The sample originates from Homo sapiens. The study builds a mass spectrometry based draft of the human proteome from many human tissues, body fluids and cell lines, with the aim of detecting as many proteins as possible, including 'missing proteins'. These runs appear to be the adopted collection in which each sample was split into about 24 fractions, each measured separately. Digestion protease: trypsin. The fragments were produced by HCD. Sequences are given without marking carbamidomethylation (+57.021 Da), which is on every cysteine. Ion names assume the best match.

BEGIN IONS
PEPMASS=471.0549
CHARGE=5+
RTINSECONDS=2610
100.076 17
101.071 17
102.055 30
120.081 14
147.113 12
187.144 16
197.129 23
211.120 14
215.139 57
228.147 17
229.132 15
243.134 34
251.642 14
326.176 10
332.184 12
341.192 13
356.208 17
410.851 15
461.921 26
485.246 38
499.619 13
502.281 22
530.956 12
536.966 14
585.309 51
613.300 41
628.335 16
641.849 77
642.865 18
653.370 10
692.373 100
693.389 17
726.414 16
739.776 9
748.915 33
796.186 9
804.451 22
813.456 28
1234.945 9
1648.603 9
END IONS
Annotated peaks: 147.113 -> y1; 585.309 -> y9^2; 641.849 -> y10^2; 692.373 -> y11^2; 461.921 -> y11^3; 748.915 -> y12^2; 499.619 -> y12^3; 228.147 -> b2; 356.208 -> b3; 485.246 -> b4; 613.300 -> b5; 211.120 -> b2-NH3; 187.144 -> int. LT-CO; 197.129 -> int. LT-H2O; 215.139 -> int. LT; 243.134 -> int. LE; 101.071 -> imm. Q; 102.055 -> imm. E; 120.081 -> imm. F
Best hit: ARQEQLELTLGRVEDFYRK 99%
Elemental formula: C103H167N31O32 | Theoretical neutral mass: 2350.2393 Da | Intensity explained: 67% | Protein match: Microtubule-actin cross-linking factor 1, isoforms 1/2/3/4/5 (MACF1, Q9UPN3) | Position in protein: 5223-5241 | Order not shown by the fragments: A1-R2, L6-E7, G11-R18